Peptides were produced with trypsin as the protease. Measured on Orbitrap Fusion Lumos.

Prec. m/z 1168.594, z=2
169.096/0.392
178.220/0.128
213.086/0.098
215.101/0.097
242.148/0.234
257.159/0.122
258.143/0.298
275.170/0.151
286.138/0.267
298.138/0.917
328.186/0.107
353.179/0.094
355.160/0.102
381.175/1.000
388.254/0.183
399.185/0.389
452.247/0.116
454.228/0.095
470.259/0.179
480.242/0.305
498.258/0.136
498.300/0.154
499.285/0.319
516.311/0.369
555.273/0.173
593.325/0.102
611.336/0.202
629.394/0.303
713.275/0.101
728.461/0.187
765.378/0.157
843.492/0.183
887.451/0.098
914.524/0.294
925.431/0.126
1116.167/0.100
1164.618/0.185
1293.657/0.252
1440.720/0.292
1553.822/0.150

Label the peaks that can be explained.
275.170 = y2 +QK, 388.254 = y3 +L, 516.311 = y4 +Q, 629.394 = y5 +I, 728.461 = y6 +V, 843.492 = y7 +D, 914.524 = y8 +A, 1164.618 = y10 +SY, 1293.657 = y11 +E, 1440.720 = y12 +F, 1553.822 = y13 +L, 286.138 = b3 +DGL, 454.228 = b5 +PA, 257.159 = y2-H2O, 498.300 = y4-H2O, 499.285 = y4-NH3, 765.378 = b8-H2O, 258.143 = a3, 169.096 = internal PA, 215.101 = internal DV, 242.148 = internal IQ, 298.138 = internal PAE, 328.186 = internal DVI, 399.185 = internal PAET, 611.336 = internal PAETVL

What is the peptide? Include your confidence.
DGLPAETVLFESYADVIQLQK, secure